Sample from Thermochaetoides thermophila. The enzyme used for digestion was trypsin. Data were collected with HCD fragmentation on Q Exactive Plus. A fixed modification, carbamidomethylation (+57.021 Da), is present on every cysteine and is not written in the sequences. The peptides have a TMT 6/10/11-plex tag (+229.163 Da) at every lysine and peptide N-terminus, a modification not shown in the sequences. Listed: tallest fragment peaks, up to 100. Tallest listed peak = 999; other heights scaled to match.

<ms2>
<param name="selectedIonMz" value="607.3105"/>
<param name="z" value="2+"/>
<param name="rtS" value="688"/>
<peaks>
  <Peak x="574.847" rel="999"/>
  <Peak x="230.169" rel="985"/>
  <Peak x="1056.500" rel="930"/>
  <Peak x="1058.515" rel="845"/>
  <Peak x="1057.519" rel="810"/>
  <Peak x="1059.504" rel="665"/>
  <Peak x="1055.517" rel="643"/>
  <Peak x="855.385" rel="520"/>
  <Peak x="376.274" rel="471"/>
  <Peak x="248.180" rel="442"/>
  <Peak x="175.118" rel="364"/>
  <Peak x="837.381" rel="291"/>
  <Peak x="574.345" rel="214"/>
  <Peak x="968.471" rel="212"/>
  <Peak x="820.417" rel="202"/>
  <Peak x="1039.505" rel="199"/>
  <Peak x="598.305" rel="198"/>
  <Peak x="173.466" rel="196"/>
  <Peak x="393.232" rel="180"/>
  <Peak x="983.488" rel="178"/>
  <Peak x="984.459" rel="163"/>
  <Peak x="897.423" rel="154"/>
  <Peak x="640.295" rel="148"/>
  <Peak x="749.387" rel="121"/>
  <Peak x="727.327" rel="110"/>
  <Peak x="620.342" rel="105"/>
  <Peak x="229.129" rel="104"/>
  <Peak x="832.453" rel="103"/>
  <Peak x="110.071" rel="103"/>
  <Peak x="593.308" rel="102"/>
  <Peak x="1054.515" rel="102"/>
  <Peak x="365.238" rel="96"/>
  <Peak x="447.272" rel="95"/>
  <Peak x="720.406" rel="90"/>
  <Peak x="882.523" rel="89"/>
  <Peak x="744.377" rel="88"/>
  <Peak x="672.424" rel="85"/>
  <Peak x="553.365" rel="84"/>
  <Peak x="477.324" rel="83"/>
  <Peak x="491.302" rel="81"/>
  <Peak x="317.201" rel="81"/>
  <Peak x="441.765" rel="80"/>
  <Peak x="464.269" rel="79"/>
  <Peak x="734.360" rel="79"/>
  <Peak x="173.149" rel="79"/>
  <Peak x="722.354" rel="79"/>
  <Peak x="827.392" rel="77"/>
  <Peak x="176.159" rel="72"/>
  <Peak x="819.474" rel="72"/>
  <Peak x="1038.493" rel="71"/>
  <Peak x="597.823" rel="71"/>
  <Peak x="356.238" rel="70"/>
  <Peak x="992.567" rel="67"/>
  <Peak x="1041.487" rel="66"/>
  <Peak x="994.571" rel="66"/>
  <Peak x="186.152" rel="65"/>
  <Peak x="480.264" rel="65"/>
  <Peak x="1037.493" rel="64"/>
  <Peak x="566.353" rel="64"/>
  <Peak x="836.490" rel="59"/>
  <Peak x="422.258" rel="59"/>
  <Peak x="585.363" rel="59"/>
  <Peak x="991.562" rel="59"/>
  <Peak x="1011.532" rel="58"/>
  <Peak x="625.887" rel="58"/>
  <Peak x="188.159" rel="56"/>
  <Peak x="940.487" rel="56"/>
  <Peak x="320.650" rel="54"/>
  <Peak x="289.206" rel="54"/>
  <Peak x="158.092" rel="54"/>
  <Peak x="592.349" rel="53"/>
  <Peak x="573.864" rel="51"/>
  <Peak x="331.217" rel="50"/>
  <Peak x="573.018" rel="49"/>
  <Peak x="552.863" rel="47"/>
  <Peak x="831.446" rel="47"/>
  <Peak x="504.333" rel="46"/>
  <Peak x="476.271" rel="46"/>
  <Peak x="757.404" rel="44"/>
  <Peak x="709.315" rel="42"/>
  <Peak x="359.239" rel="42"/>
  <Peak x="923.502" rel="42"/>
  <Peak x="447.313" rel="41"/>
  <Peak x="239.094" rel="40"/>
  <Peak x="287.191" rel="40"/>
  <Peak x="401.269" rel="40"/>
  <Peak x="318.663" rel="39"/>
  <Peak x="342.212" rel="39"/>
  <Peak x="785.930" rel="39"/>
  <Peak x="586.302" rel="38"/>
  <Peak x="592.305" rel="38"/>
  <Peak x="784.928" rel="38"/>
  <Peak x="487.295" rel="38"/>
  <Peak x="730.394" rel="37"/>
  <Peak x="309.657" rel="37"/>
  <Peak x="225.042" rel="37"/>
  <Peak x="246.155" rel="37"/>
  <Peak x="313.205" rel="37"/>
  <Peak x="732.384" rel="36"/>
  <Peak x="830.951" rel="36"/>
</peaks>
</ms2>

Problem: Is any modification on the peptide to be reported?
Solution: No, there is none to report.

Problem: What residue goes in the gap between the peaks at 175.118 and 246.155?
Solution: The observed gap, 71.037, agrees with the residue mass of alanine (A), 71.037.

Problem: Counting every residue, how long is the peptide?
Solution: Its length is 8 residues.

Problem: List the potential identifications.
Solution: SYCSQIAR (confidence 99%)

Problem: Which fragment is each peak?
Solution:
y1-NH3 158.092
y1 175.118
y2-NH3 229.129
intact tag 230.169
y2 246.155
a1 289.206
b1 317.201
y3-NH3 342.212
y3 359.239
b2 480.264
y4 487.295
prec-H2O^2 598.305
b3 640.295
b4-H2O 709.315
b4 727.327
y6 734.360
a5 827.392
b5-H2O 837.381
b5 855.385
y7 897.423
b6 968.471
b7 1039.505

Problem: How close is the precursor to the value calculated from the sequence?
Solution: Since the calculated m/z is 607.3135, the error works out to -4.9 ppm.

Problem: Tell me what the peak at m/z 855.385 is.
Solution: The ion b5 accounts for m/z 855.385: the first 5 residues (SYCSQ), charge 1+.